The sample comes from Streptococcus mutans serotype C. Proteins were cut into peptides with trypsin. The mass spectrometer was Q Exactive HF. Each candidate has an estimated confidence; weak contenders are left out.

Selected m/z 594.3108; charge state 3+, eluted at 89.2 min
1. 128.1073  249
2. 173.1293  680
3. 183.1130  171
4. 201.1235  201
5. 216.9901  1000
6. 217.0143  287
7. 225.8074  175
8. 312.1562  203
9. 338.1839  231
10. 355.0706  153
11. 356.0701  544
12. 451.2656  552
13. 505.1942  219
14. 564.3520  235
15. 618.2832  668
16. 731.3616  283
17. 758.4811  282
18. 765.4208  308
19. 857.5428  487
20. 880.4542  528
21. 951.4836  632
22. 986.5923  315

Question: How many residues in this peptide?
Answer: It contains 15 residues.

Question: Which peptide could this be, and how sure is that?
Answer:
1. LIM[Oxidation]DEIVADSNLIYR | high, 99%

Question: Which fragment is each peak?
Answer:
* 338.1839 = y2
* 451.2656 = y3
* 505.1942 = IM[Oxidation]DE internal
* 564.3520 = y4
* 618.2832 = b5
* 731.3616 = b6
* 765.4208 = y6
* 880.4542 = y7
* 951.4836 = y8

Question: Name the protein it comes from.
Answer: Phosphoenolpyruvate carboxylase (ppc, Q8DV10), residues 682 to 696.

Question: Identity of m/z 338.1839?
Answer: Identity of m/z 338.1839: y2 - the last 2 residues (YR), charge 1+.